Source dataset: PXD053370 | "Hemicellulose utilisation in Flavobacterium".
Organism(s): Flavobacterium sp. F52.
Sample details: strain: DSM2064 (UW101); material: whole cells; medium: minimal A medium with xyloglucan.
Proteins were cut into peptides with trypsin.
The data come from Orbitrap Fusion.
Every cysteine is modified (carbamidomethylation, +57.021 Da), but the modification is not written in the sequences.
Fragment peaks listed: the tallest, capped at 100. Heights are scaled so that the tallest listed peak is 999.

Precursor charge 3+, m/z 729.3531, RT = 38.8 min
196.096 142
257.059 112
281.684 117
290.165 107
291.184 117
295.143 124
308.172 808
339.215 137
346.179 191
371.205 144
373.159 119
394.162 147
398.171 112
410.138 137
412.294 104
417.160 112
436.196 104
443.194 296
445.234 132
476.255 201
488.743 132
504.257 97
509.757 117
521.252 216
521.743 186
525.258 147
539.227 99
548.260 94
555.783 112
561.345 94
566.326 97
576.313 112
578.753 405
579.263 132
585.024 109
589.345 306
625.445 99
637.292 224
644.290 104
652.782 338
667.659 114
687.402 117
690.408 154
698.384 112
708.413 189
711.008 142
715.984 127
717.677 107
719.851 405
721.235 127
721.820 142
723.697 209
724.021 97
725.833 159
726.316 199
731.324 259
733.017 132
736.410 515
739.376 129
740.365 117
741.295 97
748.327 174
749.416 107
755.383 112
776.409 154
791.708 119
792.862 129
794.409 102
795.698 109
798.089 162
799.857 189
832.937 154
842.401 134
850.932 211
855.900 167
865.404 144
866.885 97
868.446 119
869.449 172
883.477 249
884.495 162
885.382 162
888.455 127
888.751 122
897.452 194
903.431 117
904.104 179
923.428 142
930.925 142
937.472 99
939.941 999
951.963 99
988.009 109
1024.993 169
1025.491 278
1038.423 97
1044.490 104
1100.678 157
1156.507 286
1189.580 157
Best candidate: HGIPAIFFFN(deam)GVHEDYHGK (good)
Theoretical neutral mass: 2185.0381 Da
Stretches of unproven order: G2-I3, P4-A5, N10-V12, E14-D15, H17-K19
Assignments:
- 504.26: y4
- 748.33: y6 +ED
- 885.38: y7 +H
- 443.19: y7 2+
- 1156.51: y10 +N(deam)GV
- 578.75: y10 2+
- 725.83: y12 2+ +FF
- 855.90: y14 2+ +IF
- 939.94: y16 2+ +PA
- 1024.99: y18 2+ +GI
- 308.17: b3 +HGI
- 476.26: b5 +PA
- 589.35: b6 +I
- 736.41: b7 +F
- 883.48: b8 +F
- 923.43: b16 2+
- 930.93: y16-H2O 2+
- 290.17: b3-H2O
- 561.35: a6
- 708.41: a7
- 576.31: internal PAIFF
- 1025.49: y18 2+ 13C